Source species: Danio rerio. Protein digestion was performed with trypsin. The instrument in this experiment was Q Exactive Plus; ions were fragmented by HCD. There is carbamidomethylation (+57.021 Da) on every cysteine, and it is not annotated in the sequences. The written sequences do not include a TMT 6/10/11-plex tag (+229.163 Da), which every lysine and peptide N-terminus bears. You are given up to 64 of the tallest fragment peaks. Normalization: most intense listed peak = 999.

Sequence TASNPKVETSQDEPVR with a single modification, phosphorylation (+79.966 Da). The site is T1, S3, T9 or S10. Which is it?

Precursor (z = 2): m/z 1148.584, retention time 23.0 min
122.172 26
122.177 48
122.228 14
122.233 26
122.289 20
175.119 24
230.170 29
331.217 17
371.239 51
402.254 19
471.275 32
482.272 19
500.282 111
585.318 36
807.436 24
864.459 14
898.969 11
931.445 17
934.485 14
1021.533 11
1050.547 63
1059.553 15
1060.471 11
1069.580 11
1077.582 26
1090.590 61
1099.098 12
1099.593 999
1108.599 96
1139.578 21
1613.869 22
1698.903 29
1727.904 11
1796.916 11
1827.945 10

The site of modification is S3; the peptide is TAS(ph)NPKVETSQDEPVR. Fits S3, not T1: b(1) at 331.217 and b(2) at 402.254. Modification at S3 explains y(12)++ at 807.436, y(8) at 931.445 and y(12) at 1613.869; modification at T9 does not. Modification at S3 explains y(12)++ at 807.436, y(8) at 931.445 and y(12) at 1613.869; modification at S10 does not.

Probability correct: 99%
Fragment ions: 175.12 (y(1) +R) | 371.24 (y(3) +PV) | 500.28 (y(4) +E) | 931.45 (y(8)) | 1613.87 (y(12)) | 807.44 (y(12)++) | 1727.90 (y(13) +N) | 864.46 (y(13)++) | 331.22 (b(1) +T) | 402.25 (b(2) +A) | 482.27 (y(4)-H2O) | 898.97 (y(14)-H3PO4++) | 934.49 (y(15)-H3PO4++) | 471.28 (b(3)-H3PO4) | 585.32 (b(4)-H3PO4) | 1698.90 (b(12)-H3PO4) | 1827.95 (b(13)-H3PO4) | 1099.59 (precursor-H3PO4++) | 1139.58 (precursor-H2O++) | 230.17 (intact tag)